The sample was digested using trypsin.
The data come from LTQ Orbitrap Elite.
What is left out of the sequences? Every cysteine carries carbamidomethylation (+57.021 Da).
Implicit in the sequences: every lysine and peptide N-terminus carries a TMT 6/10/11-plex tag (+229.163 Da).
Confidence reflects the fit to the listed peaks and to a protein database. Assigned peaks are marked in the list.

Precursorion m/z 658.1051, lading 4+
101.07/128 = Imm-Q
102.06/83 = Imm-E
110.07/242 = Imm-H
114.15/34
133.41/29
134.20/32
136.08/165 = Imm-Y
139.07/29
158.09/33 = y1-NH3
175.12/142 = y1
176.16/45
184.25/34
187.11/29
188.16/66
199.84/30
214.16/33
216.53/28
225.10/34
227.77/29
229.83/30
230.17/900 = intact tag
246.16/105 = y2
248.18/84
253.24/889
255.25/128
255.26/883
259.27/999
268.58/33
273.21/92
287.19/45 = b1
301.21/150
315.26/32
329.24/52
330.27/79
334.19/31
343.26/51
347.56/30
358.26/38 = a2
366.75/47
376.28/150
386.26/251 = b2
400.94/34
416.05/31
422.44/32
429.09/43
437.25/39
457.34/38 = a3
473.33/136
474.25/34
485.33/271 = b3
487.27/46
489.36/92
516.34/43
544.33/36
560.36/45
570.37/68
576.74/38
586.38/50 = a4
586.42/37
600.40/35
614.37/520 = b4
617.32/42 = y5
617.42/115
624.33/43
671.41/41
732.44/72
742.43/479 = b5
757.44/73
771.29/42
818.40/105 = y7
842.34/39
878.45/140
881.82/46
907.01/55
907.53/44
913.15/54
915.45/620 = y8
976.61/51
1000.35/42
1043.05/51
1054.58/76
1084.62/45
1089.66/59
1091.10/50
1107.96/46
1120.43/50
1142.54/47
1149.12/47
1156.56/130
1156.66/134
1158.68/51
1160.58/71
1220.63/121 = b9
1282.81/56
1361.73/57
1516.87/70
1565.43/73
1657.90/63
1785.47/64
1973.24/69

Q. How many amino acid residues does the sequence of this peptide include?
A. Length: 19 residues.

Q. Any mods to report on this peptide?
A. None.

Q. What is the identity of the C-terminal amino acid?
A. R, that is, arginine.

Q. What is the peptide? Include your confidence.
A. GVVEQLSYDHKPSNELEAR
Confidence in the match: 0.99

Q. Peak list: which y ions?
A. y1, y2, y5, y7 and y8.

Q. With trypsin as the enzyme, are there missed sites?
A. It has none.

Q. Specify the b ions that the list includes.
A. b1, b2, b3, b4, b5 and b9.

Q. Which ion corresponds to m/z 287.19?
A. The ion observed at m/z 287.19 is b1. It represents the first residue (G), charge 1+.